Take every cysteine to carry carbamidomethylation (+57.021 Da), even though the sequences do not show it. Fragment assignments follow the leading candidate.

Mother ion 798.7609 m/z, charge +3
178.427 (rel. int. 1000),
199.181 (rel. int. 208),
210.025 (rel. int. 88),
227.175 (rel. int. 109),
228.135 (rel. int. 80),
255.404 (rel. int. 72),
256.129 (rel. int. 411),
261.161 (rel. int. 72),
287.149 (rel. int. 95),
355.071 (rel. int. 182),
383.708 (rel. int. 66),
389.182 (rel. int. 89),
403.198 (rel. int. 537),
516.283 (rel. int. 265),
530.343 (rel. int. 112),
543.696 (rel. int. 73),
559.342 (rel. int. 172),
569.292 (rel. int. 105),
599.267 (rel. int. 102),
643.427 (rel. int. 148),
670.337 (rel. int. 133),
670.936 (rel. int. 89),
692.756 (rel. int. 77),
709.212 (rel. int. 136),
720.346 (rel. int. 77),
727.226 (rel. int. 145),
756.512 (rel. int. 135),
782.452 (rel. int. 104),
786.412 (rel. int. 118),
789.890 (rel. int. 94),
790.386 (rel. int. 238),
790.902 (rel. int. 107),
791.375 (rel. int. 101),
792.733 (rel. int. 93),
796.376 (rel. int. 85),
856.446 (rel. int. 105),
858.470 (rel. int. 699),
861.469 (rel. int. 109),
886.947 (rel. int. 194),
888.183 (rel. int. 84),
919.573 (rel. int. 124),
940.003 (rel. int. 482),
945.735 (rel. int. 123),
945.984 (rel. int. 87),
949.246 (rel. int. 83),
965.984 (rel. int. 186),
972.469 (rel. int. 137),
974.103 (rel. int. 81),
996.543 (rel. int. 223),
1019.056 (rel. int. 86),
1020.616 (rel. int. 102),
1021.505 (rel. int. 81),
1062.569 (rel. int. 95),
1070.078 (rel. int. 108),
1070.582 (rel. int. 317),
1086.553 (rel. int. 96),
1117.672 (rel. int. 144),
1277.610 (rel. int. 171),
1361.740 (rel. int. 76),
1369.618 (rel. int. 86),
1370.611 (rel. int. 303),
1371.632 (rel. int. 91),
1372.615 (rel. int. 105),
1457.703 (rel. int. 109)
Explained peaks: 530.34 y4 | 643.43 y5 | 756.51 y6 | 919.57 y7 | 1020.62 y8 | 1117.67 y9 | 559.34 y9^2 | 1361.74 y11 | 858.47 y14^2 | 940.00 y15^2 | 996.54 y16^2 | 1070.08 y17^2 | 256.13 b2 | 403.20 b3 | 516.28 b4 | 1277.61 b10 | 1457.70 b12-H2O | 228.14 a2 | 599.27 int(PEKDE)
Best match: [Formyl]-QVFLYPEKDEPTYILNIKR, probability 90%
Modifications: formylation on the N-terminus; Formula: C112H172N26O32; Matched intensity: 40%; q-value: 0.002; From protein: Apolipoprotein B-100 (APOB, P04114); Position in protein: 140-158; Observed mass: 2393.261 Da; Order not fixed by the main ion series: Q1-V2, P6-K8, D9-E10, N16-R19

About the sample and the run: Species of origin: Homo sapiens. Sample details: material: synovial fluid, immunoprecipitated; clinical group: rheumatoid arthritis. Proteins were subjected to digestion with trypsin. Spectra were recorded on Orbitrap Fusion Lumos using HCD fragmentation.